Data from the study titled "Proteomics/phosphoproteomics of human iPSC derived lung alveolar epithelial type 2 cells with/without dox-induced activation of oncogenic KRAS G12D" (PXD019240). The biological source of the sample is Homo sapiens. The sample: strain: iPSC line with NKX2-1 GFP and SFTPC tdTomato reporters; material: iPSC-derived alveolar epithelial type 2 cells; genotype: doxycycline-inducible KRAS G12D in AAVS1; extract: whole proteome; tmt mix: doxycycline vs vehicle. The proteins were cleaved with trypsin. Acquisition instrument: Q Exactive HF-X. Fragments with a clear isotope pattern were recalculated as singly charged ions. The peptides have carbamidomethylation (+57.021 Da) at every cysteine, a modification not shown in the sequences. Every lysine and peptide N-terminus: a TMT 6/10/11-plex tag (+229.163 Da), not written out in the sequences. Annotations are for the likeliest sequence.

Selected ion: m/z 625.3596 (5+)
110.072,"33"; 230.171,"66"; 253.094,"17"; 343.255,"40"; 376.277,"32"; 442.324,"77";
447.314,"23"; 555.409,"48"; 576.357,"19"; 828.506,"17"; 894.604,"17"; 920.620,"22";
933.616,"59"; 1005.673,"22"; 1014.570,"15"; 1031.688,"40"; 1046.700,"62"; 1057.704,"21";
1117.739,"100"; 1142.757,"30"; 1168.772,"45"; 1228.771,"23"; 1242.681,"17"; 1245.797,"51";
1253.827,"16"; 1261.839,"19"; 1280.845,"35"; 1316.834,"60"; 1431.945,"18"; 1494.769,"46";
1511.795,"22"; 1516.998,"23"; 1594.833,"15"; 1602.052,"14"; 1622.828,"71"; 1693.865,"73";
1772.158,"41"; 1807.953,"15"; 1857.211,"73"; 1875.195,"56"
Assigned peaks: 376.277 y1 | 447.314 y2 | 576.357 y3 | 933.616 y4 | 1046.700 y5 | 1117.739 y6 | 1245.797 y7 | 1316.834 y8 | 343.255 b1 | 442.324 b2 | 555.409 b3 | 828.506 b6 | 1014.570 b8 | 1242.681 b10 | 1494.769 b12 | 1622.828 b13 | 1693.865 b14 | 1228.771 y7-17 | 1594.833 a13 | 253.094 internal-DH | 110.072 imm H | 230.171 tag ion
Interpretation: IVITGDADIDHDQALAQAIKEAK (confidence 99%)
Molecular formula: C129[13C]12H235N32[15N]3O43 | Error: +0.8 ppm | Explained intensity: 65% | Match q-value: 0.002 | Order not shown by the fragments: T4-D6, A7-D8, I9-D10, H11-D12